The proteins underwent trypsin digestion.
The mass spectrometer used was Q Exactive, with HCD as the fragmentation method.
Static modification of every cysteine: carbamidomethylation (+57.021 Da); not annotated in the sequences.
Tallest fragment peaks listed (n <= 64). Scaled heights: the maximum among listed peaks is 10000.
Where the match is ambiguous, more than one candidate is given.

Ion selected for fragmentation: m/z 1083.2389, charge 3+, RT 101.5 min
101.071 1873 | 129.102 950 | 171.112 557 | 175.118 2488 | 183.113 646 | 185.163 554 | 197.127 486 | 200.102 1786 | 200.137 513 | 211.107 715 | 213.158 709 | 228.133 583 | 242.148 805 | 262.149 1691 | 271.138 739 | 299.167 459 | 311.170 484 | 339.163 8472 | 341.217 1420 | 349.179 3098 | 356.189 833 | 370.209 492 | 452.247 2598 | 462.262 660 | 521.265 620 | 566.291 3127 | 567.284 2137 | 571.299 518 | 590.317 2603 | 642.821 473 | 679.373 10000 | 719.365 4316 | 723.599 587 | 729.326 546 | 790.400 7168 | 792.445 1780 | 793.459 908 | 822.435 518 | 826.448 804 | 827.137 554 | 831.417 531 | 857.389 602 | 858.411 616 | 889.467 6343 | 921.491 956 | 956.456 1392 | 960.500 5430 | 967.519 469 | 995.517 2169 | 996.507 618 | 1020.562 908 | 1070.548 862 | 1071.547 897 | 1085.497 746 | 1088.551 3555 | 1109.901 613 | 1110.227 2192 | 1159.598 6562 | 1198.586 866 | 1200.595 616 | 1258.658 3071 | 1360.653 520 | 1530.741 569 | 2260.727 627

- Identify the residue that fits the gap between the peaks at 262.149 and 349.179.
  The residue matching the gap of 87.030 is serine (S), residue mass 87.032.

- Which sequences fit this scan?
  (pyro)-QVQLNILEVKSPETDAQLVAQAVAEQLSSR 0.99

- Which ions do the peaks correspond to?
  Imm-Q 101.071, internal-VA 171.112, y1 175.118, a2 183.113, internal-LV-CO 185.163, internal-AQ 200.102, internal-VQ-CO 200.137, b2 211.107, internal-LV 213.158, internal-VQ 228.133, internal-QL 242.148, y2 262.149, internal-AQA 271.138, internal-VAQ 299.167, a3 311.170, b3 339.163, internal-VQL 341.217, y3 349.179, internal-QLN 356.189, b4 452.247, y4 462.262, b5 566.291, y11-H2O^2+ 571.299, y5 590.317, b6 679.373, y6 719.365, y7 790.400, b7 792.445, y8 889.467, b8 921.491, y9 960.500, b18^2+ 995.517, b9 1020.562, y10-H2O 1070.548, y10-NH3 1071.547, y10 1088.551, y11 1159.598, y12 1258.658

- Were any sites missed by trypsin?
  Count: 1. Location: after K10.

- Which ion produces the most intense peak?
  m/z 679.373 = b6; the first 6 residues (QVQLNI), charge 1+.

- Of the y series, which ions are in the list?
  y1, y2, y3, y4, y5, y6, y7, y8, y9, y10, y11 and y12.

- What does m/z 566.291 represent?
  The peak at m/z 566.291 is b5: the first 5 residues (QVQLN), charge 1+.